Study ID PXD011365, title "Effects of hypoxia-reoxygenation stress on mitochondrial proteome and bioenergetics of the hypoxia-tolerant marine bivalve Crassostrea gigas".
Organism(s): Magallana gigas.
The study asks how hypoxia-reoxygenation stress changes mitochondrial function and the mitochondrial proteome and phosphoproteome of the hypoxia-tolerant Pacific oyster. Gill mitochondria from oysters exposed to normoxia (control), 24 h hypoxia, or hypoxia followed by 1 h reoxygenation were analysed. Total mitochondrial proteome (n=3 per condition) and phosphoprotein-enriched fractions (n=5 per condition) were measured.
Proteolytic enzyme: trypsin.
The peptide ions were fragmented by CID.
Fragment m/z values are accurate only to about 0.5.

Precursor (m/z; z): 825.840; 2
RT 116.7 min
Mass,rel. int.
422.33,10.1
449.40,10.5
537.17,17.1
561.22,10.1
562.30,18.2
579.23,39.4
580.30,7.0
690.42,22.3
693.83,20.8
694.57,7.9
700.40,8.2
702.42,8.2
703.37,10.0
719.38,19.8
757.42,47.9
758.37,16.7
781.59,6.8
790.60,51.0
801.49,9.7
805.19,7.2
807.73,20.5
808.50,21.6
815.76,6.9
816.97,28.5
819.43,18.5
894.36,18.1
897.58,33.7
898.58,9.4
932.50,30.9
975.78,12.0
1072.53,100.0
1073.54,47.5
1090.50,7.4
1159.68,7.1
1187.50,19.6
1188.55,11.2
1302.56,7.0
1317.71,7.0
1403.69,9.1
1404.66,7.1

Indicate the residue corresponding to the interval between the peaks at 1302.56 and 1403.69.
Delta = 101.13; match: threonine (T) (residue mass 101.05).

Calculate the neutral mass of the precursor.
Neutral mass = 2 × (m/z − 1.00728) = 1649.665 Da.

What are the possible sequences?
{"C(cam)STDDPFAGYDGAFK": 0.99}

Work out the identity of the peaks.
422.33,y4
700.40,y6
757.42,y7
1072.53,y10
1187.50,y11
1302.56,y12
1403.69,y13
702.42,y13^2+
579.23,b5
894.36,b8
561.22,b5-H2O
805.19,b7-H2O
537.17,y5 or y10^2+
816.97,p-H2O^2+
580.30,b5 iso1
758.37,y7 iso1
1073.54,y10 iso1
1188.55,y11 iso1
1404.66,y13 iso1

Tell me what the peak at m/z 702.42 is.
The peak at m/z 702.42 is assigned to y13^2+, which represents the last 13 residues (TDDPFAGYDGAFK), charge 2+.